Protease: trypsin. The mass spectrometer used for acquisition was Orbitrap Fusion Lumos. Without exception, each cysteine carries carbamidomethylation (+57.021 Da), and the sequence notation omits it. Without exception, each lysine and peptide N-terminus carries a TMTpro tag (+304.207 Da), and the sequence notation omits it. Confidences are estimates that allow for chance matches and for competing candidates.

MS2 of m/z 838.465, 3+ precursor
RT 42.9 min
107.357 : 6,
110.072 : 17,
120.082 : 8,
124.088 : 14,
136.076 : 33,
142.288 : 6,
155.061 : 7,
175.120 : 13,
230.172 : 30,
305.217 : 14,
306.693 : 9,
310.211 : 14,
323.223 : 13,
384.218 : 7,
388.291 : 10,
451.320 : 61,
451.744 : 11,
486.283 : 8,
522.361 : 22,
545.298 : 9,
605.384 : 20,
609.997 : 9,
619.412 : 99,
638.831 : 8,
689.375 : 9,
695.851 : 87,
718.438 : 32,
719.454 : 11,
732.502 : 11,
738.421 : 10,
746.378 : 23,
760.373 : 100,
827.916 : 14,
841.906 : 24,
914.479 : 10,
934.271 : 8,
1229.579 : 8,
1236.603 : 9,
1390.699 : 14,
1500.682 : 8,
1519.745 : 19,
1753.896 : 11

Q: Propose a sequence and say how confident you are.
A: RIQEEEWDEYVIPAK - strong, 90%

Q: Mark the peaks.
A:
136.076 → immonium Y
305.217 → intact tag
310.211 → y3²⁺
451.320 → y1
522.361 → y2
545.298 → b6²⁺
619.412 → y3
695.851 → b8²⁺
732.502 → y4
760.373 → b9²⁺
841.906 → b10²⁺
1390.699 → b8
1519.745 → b9

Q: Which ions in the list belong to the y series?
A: y1, y2, y3 and y4.

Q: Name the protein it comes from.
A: Rho guanine nucleotide exchange factor 28 (Arhgef28, P97433), residues 596 to 610.

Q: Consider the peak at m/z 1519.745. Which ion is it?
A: m/z 1519.745 is b9: the first 9 residues (RIQEEEWDE), charge 1+.

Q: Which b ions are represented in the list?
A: b6, b8, b9 and b10.